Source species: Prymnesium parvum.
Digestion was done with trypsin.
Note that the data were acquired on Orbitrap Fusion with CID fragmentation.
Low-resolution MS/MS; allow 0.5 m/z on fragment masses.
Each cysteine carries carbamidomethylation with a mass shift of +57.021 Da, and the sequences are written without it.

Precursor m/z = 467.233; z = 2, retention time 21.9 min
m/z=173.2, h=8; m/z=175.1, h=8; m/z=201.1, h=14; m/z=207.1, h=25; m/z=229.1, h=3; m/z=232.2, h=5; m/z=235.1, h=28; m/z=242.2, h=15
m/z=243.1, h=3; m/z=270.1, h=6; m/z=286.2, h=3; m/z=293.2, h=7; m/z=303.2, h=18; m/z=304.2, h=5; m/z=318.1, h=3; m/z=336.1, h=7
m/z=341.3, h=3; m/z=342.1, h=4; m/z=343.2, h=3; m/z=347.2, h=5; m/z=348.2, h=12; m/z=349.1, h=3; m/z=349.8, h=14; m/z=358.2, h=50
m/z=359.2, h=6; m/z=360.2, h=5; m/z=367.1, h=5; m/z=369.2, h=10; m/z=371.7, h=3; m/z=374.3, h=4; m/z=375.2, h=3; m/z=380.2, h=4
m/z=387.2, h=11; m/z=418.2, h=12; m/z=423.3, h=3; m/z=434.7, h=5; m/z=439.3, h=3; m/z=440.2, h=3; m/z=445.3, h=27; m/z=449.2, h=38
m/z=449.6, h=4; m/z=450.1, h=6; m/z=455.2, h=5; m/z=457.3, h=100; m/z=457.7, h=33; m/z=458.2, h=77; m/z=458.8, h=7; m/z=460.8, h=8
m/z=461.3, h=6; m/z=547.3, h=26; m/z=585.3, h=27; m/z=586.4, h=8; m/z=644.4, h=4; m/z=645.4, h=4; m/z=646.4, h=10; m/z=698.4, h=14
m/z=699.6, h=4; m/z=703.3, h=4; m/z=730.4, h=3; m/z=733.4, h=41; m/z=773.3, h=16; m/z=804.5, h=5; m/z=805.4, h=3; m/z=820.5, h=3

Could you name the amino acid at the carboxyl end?
Residue: arginine (R).

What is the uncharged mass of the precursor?
932.451 Da, the result of (m/z minus 1.00728) times 2.

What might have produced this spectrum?
1) LSSVEDAGR (99%)

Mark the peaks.
m/z 173.2: a2+
m/z 175.1: y1+
m/z 201.1: b2+
m/z 232.2: y2+
m/z 270.1: b3-H2O+
m/z 286.2: y3-NH3+
m/z 303.2: y3+
m/z 358.2: y7-H2O++
m/z 369.2: b4-H2O+
m/z 387.2: b4+
m/z 418.2: y4+
m/z 547.3: y5+
m/z 646.4: y6+
m/z 733.4: y7+